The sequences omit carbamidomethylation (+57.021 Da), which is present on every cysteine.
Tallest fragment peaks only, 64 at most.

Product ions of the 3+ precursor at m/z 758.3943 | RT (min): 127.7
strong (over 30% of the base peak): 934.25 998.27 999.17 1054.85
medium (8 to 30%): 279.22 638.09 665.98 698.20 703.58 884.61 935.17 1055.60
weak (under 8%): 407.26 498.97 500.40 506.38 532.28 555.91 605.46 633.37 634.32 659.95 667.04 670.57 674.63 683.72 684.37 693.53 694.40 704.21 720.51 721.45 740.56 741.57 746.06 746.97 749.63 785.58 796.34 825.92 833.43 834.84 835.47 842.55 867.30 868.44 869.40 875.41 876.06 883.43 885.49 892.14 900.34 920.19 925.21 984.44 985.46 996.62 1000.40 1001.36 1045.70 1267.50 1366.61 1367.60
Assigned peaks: y2 = 279.22, y3 = 407.26, y6 = 704.21, y12++ = 638.09, b7 = 698.20, b9 = 900.34, b17++ = 834.84, b18++ = 884.61, b20++ = 998.27, b20+++ = 665.98, b21++ = 1054.85, b21+++ = 703.58, y8 or b19++ = 934.25
Possible identities:
  VASHTSDSDVPSGVTEVVVKLF: 0.99
Mods: none
Bond coverage: 9 of 21
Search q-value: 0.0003
Protein: Clusterin (CLU, P10909)
Taxon: Homo sapiens
Peptide ends: one end was not made by the enzyme

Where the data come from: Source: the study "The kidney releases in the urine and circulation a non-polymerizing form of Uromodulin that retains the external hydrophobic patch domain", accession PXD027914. In terms of species, the sample is from Homo sapiens. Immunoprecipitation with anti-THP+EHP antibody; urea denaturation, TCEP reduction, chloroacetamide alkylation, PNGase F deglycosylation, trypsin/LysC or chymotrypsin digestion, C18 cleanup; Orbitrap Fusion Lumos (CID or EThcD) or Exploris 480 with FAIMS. The digestion used chymotrypsin. How were the ions fragmented? By CID. Fragment m/z values are accurate only to about 0.5.